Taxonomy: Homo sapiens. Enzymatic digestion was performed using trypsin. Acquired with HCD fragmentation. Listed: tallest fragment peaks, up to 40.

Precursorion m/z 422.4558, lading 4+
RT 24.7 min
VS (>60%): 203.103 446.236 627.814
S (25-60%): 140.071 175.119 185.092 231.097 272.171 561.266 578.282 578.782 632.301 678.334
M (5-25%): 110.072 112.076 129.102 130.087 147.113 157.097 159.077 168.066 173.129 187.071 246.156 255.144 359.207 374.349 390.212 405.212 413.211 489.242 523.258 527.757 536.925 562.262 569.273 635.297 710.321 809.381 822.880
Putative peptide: TETTVTRHEADSSPR
Confidence in the match: 0.99
PTMs: none | Formula: C67H111N23O28 | Calculated mass: 1685.7969 Da | Intensity explained: 72% | Bonds covered: 11 of 14 | Protein match: HCLS1-associated protein X-1 (HAX1, O00165) | Species: Homo sapiens | Precursor neutral mass: 1685.794 Da | Order not fixed by the main ion series: T1-E2, R7-E9
Peaks accounted for:
y4	446.236
a2	203.103
y11 2+	627.814
y10 2+ iso1	578.782
y10 2+	578.282
y2	272.171
internal SP	185.092
y5	561.266
y12 2+	678.334
b2	231.097
y1	175.119
y6	632.301
y9 2+	527.757
imm. H	110.072
internal SP-CO	157.097
internal AD-CO	159.077
y10-H2O 2+	569.273
y2-NH3	255.144
y3	359.207
internal AD	187.071